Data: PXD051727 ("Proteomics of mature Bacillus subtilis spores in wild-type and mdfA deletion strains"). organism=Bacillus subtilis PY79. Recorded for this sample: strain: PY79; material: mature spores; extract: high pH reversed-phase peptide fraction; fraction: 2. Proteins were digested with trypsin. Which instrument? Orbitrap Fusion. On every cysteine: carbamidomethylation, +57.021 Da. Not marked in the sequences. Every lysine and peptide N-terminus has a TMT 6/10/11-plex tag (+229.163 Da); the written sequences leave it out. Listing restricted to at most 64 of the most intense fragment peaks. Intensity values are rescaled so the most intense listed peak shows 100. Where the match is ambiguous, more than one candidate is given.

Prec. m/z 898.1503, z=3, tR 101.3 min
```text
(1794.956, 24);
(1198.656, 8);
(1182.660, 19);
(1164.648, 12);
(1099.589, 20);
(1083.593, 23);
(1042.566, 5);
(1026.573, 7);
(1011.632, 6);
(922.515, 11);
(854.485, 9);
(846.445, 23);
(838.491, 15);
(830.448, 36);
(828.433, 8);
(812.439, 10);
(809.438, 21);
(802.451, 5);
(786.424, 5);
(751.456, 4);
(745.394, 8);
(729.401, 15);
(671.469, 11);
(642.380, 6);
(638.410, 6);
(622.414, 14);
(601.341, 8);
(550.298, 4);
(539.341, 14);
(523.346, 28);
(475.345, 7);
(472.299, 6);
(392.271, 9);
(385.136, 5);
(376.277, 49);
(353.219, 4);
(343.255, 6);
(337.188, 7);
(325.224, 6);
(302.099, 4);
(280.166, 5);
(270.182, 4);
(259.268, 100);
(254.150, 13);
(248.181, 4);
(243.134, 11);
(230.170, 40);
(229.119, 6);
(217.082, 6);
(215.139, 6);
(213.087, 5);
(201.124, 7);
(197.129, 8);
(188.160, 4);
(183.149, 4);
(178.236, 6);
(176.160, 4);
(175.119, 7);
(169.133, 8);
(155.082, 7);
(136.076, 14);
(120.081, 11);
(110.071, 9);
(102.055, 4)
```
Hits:
1. IEEQTP(ox)VGVLEADDLSEVFK: 50%
Interpreted peaks: 102.055 -> imm E; 120.081 -> imm F; 230.170 -> tag ion; 270.182 -> internal GVL; 302.099 -> internal ADD; 343.255 -> b1; 376.277 -> y1; 472.299 -> b2; 523.346 -> y2; 601.341 -> b3; 622.414 -> y3; 729.401 -> b4; 751.456 -> y4; 802.451 -> a5; 812.439 -> b5-H2O; 830.448 -> b5; 838.491 -> y5; 1042.566 -> b7; 1099.589 -> b8; 1198.656 -> b9